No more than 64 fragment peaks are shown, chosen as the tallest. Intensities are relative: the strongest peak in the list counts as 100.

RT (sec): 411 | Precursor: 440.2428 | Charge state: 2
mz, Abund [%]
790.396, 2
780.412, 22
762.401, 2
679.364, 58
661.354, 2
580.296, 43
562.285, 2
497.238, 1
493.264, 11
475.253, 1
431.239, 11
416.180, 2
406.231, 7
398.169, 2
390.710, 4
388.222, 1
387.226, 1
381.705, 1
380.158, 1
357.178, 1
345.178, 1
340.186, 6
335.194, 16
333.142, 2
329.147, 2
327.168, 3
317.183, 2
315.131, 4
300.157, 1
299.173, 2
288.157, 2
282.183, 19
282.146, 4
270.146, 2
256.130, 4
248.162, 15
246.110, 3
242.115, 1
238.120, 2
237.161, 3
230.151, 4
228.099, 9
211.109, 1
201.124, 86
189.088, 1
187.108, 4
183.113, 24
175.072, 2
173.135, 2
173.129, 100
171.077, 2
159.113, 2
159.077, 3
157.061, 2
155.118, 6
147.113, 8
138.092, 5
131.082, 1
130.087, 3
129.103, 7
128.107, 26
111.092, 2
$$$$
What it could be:
  VTVSSASTK [99%]
Calculated monoisotopic mass: 878.4709 Da
Precursor error: +0.2 ppm
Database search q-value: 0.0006
Source protein: Immunoglobulin gamma-1 heavy chain (P0DOX5)
Organism: Homo sapiens
Cleavage: one end was not made by the enzyme
Residues the ladder does not order: none
Peak annotations: 129.103 y1-H2O; 130.087 y1-NH3; 131.082 int. SA-CO; 147.113 y1; 157.061 int. SS-H2O; 159.077 int. SA; 159.113 int. VS-CO; 171.077 int. ST-H2O; 173.129 a2; 175.072 int. SS; 183.113 b2-H2O; 187.108 int. VS; 189.088 int. ST; 201.124 b2; 228.099 int. SSA-H2O; 230.151 y2-H2O; 246.110 int. SSA; 248.162 y2; 270.146 int. TVS-H2O; 282.183 b3-H2O; 288.157 int. TVS; 317.183 y3-H2O; 333.142 int. SSAS; 335.194 y3; 340.186 y7++; 345.178 int. VSSA; 381.705 y8-H2O++; 387.226 b4; 388.222 y4-H2O; 390.710 y8++; 406.231 y4; 431.239 precursor-H2O++; 475.253 y5-H2O; 493.264 y5; 562.285 y6-H2O; 580.296 y6; 661.354 y7-H2O; 679.364 y7; 762.401 y8-H2O; 780.412 y8

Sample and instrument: The biological material was derived from Homo sapiens. Sample conditions: material: blood plasma IgG; clinical group: healthy control. Cleaved with trypsin. The instrument in this experiment was Orbitrap Fusion Lumos; ions were fragmented by HCD.